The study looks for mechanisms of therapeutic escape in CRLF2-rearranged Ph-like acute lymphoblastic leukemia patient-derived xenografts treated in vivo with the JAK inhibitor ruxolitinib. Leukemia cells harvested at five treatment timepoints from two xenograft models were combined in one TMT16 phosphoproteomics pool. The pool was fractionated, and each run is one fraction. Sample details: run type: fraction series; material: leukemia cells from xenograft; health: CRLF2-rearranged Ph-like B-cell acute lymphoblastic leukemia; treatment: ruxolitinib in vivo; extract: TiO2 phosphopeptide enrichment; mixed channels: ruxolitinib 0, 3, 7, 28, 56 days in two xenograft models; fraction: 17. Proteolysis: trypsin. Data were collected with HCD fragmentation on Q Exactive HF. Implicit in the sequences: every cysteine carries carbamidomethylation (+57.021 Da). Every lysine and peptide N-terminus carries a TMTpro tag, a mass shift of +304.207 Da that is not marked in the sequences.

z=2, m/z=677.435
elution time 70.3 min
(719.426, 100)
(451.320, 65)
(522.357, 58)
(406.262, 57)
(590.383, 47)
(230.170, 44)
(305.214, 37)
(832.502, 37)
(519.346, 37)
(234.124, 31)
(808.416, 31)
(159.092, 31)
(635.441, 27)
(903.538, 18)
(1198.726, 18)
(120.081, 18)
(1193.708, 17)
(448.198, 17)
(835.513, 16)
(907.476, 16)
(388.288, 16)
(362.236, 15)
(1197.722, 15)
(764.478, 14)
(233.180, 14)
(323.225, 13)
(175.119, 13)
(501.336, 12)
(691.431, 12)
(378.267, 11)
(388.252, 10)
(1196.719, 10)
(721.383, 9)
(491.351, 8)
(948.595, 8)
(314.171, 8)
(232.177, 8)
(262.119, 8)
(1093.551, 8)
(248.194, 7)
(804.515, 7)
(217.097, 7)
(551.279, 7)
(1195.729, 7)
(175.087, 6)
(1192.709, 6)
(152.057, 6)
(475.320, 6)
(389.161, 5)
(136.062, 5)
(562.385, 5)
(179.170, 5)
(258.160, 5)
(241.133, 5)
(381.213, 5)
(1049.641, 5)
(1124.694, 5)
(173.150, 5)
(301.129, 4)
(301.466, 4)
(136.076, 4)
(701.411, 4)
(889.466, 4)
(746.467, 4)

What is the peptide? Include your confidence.
TLAEIAK (prob. 0.95)

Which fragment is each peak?
719.426 [b4], 451.320 [y1], 522.357 [y2], 406.262 [b1], 590.383 [b3], 305.214 [intact tag], 832.502 [b5], 519.346 [b2], 635.441 [y3], 903.538 [b6], 835.513 [y5], 764.478 [y4], 501.336 [b2-H2O], 691.431 [a4], 378.267 [a1], 491.351 [a2], 314.171 [internal-LAE], 804.515 [a5], 562.385 [a3], 701.411 [b4-H2O], 746.467 [y4-H2O]

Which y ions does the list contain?
y1, y2, y3, y4 and y5.

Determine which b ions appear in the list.
b1, b2, b3, b4, b5 and b6.